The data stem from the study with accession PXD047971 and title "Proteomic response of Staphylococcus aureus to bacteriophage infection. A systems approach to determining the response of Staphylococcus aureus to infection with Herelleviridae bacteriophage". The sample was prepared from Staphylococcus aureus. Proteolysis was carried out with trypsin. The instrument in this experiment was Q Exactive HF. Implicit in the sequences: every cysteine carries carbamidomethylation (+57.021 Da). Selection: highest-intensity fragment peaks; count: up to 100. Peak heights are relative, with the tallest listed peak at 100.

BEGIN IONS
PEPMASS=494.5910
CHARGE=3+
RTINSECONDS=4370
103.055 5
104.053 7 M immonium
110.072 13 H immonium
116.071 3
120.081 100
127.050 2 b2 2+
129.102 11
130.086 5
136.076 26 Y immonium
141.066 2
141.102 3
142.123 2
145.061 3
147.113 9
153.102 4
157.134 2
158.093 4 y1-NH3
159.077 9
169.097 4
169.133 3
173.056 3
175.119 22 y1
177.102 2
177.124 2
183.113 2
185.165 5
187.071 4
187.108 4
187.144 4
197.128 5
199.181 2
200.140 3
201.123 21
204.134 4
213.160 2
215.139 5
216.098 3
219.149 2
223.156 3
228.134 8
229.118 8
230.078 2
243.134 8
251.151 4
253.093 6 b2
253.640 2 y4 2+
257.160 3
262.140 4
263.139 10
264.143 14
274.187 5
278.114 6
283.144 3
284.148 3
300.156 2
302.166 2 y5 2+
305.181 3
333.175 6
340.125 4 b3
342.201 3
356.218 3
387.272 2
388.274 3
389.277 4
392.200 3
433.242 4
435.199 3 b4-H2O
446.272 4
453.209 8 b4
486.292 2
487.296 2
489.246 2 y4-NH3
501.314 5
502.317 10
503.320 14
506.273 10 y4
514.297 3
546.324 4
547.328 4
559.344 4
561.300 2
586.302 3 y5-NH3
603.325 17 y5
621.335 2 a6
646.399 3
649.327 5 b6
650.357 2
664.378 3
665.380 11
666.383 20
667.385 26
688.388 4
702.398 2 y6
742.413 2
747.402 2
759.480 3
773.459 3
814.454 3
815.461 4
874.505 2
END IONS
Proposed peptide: HDSLPVMVPPAYR
Certainty: secure
Formula: C67H104N18O18S | Precursor mass error: +1.0 ppm | Explained intensity: 22% | Bond coverage: 8 of 12 | Protein: Probable inorganic carbon transporter subunit DabA (dabA, Q99WE9) | Protein's organism: Staphylococcus aureus | Residues the ladder does not order: H1-D2, P5-V6, P10-Y12